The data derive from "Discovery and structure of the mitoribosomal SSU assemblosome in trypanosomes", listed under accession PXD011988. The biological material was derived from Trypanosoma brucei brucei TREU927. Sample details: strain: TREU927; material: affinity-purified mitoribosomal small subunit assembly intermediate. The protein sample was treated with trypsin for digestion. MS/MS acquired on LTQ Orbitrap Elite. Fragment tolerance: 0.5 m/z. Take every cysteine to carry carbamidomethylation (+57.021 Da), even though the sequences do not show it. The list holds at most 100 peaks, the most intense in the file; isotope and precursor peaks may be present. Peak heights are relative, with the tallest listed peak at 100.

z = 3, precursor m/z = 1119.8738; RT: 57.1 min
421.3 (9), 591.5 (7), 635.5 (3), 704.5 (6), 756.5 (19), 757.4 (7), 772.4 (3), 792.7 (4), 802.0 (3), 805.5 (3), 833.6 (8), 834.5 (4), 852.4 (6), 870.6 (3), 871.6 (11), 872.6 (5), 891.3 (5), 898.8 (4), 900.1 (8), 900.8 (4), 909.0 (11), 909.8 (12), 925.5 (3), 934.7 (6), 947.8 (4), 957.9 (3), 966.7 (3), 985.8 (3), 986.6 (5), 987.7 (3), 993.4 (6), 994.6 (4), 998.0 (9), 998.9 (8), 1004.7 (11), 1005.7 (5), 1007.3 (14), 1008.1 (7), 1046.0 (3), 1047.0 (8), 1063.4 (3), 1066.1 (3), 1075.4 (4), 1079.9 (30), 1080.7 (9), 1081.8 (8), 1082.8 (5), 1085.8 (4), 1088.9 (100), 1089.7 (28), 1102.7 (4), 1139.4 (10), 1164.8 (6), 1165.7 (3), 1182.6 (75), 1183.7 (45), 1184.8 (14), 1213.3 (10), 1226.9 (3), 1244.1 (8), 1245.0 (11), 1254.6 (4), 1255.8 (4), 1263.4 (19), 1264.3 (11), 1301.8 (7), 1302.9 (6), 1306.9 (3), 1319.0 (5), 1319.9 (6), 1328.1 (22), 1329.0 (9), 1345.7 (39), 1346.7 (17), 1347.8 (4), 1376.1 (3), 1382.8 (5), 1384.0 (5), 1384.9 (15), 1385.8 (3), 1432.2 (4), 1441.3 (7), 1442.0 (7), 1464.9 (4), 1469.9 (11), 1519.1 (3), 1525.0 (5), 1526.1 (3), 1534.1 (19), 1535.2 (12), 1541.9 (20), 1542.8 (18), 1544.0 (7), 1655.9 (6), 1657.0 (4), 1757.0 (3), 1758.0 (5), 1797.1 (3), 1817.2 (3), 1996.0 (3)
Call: YKGELLETFTPGQHTNPVYPVDDGYDVFR [0.99]
PTMs: none
Chemical formula: C154H221N37O48
Theoretical neutral mass: 3356.5990 Da
Mass error: +0.2 ppm
Matched intensity: 60%
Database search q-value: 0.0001
Neutral mass: 3356.600 Da
Residues the ladder does not order: Y1-K2, G3-L5, T10-Q13, P17-V18, P20-V21, G24-D26, V27-R29
Identified fragments:
b19²⁺ or y19²⁺: 1088.9
y10: 1182.6
y10 isotope: 1183.7
y11: 1345.7
b19-H2O²⁺ or y19-H2O²⁺: 1079.9
y23²⁺: 1328.1
y13: 1541.9
y6: 756.5
y27²⁺: 1534.1
y22²⁺: 1263.4
y13 isotope: 1542.8
y11 isotope: 1346.7
b18²⁺: 1007.3
y7: 871.6
b16²⁺: 909.0
y20²⁺: 1139.4
b18-H2O²⁺ or y26-H2O³⁺: 998.0
y3: 421.3
b7: 833.6
b22²⁺: 1244.1
b5: 591.5
y6 isotope: 757.4
b23²⁺: 1301.8
b8: 934.7
b6: 704.5
y14: 1655.9
y7 isotope: 872.6
y8: 986.6
y14 isotope: 1657.0
b13: 1464.9
b7 isotope: 834.5
y15: 1757.0
y8 isotope: 987.7
a7: 805.5